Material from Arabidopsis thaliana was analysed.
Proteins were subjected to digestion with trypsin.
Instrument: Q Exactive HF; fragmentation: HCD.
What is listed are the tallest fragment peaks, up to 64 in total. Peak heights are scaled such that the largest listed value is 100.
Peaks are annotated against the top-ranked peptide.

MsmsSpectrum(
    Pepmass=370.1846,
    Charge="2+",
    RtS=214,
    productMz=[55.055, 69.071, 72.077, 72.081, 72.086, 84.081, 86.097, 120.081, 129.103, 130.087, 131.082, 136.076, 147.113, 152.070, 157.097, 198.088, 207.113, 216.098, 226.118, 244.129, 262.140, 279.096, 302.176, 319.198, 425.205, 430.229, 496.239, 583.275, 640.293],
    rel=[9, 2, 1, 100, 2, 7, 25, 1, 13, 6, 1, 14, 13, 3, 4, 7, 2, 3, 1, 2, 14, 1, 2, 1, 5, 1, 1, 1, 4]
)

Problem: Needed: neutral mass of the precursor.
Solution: By the relation M = (m/z − 1.00728) × 2, M is 738.355 Da.

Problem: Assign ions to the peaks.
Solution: y1 at 147.113, y2 at 262.140, y3 at 425.205, y4 at 496.239, y5 at 583.275, y6 at 640.293, b2 at 157.097, b3 at 244.129, y1-NH3 at 130.087, b3-H2O at 226.118, a2 at 129.103, internal-GSA-H2O at 198.088, internal-GSA at 216.098, internal-YD at 279.096, imm(V) at 72.081, imm(K-NH3) at 84.081, imm(Y) at 136.076

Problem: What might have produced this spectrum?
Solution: VGSAYDK (confident, 99%)